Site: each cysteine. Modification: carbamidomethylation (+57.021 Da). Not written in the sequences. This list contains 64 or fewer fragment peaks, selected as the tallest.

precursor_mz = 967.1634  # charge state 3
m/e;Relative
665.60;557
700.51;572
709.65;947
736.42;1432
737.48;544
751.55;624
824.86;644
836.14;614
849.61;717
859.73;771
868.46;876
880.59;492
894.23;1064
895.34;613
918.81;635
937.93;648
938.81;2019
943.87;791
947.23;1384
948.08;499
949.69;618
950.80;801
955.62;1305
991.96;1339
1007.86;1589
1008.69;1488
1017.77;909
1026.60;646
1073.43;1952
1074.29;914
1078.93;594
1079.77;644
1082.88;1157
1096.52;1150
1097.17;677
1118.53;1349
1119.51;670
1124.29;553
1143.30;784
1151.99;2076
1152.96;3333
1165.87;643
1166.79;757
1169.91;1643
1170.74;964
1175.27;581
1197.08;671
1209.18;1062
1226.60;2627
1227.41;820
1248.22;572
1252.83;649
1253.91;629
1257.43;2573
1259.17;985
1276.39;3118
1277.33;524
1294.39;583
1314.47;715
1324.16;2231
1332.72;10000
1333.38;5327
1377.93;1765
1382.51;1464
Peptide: HVLVIFPHPDDETFSSAGTLANYIQK
Certainty: 99%
PTMs: none
Monoisotopic mass: 2898.4552 Da
Error: +4.5 ppm
Matched intensity: 12%
Backbone bonds with an ion: 7 of 25
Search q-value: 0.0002
Measured neutral mass: 2898.468 Da
Matched peaks:
ion	m/z
y6	736.42
y6 M+1	737.48
y7	849.61
b17++	947.23
b20++	1082.88
y20++	1096.52
b21++	1118.53
y21++	1169.91
b22++	1175.27

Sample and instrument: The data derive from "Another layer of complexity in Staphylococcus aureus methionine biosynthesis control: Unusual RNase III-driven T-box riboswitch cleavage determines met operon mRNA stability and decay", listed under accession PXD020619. The sample material stems from Staphylococcus aureus subsp. aureus str. Newman. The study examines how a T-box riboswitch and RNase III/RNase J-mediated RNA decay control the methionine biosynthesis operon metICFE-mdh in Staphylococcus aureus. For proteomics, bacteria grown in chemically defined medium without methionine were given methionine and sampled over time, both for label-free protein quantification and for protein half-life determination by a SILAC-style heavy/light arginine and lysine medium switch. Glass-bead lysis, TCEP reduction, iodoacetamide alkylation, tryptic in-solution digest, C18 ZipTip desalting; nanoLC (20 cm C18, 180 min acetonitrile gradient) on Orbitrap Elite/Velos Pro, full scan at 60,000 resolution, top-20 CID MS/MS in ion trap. Digest: trypsin. Spectra were acquired by CID fragmentation. Fragment masses are of low resolution, good to about 0.5 m/z.